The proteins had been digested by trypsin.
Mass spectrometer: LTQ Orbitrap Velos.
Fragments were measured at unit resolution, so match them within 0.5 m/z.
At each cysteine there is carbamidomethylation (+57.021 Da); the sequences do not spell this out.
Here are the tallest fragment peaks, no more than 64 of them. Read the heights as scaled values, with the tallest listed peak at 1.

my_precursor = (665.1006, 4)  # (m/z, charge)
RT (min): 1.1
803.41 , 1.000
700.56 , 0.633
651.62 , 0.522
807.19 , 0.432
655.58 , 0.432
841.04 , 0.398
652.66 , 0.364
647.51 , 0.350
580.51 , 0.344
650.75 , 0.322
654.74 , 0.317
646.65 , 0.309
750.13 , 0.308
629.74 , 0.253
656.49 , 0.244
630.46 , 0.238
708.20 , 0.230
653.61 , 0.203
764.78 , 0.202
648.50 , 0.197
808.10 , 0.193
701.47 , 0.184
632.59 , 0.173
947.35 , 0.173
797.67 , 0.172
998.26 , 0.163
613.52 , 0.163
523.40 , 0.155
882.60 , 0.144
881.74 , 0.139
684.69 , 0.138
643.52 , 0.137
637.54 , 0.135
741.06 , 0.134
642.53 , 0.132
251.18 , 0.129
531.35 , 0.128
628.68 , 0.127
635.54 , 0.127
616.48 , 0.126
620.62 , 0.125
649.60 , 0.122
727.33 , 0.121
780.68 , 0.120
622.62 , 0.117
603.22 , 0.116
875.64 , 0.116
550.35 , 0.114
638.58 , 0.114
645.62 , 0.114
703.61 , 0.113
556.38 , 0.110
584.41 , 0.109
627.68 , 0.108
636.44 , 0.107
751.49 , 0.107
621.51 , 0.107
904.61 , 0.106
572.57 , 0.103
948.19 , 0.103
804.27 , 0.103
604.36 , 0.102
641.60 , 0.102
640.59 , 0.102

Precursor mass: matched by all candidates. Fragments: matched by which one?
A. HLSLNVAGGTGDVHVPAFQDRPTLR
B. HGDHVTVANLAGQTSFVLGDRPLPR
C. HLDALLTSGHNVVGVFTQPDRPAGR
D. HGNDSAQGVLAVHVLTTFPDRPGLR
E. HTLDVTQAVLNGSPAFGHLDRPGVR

Result: C, HLDALLTSGHNVVGVFTQPDRPAGR. Matched b and y fragment ions: 9 for A, 10 for B, 26 for C, 8 for D and 6 for E.

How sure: 99%
Interpreted peaks: 251.18 b2 | 523.40 b10^2 | 550.35 b5 | 556.38 y5 | 580.51 b11^2 | 629.74 b12^2 | 650.75 y12^2 | 700.56 y13^2 | 708.20 b14^2 | 750.13 y14^2 | 803.41 y23^3 | 807.19 y15^2 | 841.04 y24^3 | 875.64 y16^2 | 881.74 b17^2 | 998.26 y19^2